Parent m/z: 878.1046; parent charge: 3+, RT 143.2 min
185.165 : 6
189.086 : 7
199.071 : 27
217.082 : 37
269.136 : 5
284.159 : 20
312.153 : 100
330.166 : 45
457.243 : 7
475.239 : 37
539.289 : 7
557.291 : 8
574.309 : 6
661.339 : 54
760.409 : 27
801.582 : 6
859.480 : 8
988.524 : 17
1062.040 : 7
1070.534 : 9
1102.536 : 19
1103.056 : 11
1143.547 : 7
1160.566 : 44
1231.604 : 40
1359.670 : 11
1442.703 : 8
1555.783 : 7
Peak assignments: y3 +YHR at 475.239, y4 +V at 574.309, y5 +S at 661.339, y6 +V at 760.409, y7 +V at 859.480, y8 +E at 988.524, y10 +GD at 1160.566, y11 +A at 1231.604, y12 +Q at 1359.670, y20^2 at 1102.536, b2 +DT at 217.082, b3 +L at 330.166, b6 +VGA at 557.291, y10-17 at 1143.547, y13-64 at 1442.703, y14-64 at 1555.783, b2-18 at 199.071, b3-18 at 312.153, b6-18 at 539.289, a2 at 189.086, internal-INTQ at 457.243
Shortlist:
1. DTLVGAINTQLM(ox)QAGDEVVSVYHR, 99%
Mods: oxidation on M12; Elemental formula: C112H182N32O39S; Calculated monoisotopic mass: 2631.2963 Da; Error: -1.6 ppm; Matched intensity: 89%; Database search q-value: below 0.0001; Source protein: Adrenodoxin reductase (EZY10, A2PZC1); Taxon: Chlamydomonas reinhardtii; Residues whose order the peaks leave open: D1-T2, G5-A6, I7-M12, G15-D16, Y22-R24

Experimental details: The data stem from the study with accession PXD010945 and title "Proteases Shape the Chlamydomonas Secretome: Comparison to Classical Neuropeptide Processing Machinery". Taxonomy: Chlamydomonas reinhardtii. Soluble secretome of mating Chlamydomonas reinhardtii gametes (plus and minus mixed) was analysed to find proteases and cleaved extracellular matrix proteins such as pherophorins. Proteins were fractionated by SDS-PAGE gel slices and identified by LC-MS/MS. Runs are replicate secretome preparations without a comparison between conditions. The sample: material: soluble secretome of mating gametes; extract: SDS-PAGE gel slice, tryptic digest. Enzymatic digestion was performed using trypsin. Source instrument: Orbitrap Fusion.